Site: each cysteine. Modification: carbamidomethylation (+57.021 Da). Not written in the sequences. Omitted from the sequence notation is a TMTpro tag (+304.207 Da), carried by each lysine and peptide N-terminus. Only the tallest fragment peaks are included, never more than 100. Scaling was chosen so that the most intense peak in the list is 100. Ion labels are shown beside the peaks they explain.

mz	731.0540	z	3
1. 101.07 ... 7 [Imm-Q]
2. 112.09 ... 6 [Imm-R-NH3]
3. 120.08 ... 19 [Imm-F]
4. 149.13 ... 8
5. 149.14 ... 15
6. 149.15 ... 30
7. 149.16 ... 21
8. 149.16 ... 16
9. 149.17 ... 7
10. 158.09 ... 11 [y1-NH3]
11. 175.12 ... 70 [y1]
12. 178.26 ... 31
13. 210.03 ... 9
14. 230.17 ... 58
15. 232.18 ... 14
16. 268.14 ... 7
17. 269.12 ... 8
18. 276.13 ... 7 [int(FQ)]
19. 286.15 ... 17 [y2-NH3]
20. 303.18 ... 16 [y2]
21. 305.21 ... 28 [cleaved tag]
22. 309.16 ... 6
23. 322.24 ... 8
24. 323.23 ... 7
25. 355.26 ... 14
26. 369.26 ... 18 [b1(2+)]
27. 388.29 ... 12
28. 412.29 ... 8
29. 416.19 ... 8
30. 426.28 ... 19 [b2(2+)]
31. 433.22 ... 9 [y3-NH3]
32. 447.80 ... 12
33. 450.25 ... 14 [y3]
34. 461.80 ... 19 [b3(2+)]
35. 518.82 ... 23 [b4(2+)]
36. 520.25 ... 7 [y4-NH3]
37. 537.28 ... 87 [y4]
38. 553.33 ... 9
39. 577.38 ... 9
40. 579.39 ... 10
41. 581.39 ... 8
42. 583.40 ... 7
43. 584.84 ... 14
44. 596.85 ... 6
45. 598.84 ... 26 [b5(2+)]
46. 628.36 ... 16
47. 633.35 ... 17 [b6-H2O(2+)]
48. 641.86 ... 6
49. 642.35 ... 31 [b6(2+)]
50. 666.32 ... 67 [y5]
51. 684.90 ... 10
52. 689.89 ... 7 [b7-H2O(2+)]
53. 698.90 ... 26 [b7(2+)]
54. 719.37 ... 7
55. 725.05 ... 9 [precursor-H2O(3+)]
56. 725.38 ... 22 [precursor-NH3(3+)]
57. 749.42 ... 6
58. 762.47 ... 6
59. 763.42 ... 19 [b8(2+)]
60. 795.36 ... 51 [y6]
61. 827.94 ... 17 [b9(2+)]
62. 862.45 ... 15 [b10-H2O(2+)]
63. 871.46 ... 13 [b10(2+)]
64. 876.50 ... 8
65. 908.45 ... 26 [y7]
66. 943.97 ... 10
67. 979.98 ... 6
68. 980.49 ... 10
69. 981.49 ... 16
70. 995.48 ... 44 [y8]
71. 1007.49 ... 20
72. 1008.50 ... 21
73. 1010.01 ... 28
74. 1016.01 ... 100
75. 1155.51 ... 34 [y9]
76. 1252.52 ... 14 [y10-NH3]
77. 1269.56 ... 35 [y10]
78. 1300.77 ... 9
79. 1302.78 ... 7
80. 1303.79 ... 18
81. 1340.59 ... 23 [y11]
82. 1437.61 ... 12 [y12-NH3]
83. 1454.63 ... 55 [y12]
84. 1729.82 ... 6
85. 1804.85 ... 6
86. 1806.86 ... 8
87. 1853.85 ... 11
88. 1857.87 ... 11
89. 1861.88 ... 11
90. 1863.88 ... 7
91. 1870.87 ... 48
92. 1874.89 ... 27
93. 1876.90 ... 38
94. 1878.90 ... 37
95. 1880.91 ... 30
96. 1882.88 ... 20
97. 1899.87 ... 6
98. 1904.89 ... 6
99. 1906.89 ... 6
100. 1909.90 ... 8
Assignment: KNANCSIEESFQR (confidence 99%)
Modifications: only the fixed ones
Formula: C80[13C]14H153N23[15N]4O30S
Explained intensity: 50%
Bonds covered: 12 of 12
Protein: Hydroxymethylglutaryl-CoA lyase, mitochondrial (Hmgcl, P38060)
Location: 137-149
Species: Mus musculus

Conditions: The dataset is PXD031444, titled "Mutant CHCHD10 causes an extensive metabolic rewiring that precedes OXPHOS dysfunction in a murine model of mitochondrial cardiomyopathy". Organism: Mus musculus. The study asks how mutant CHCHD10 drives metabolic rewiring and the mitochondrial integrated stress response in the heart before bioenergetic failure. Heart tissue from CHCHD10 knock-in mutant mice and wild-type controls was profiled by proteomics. Conditions of this sample: material: heart. The peptides come from proteins digested with trypsin. Instrument: Orbitrap Fusion Lumos; fragmentation: HCD.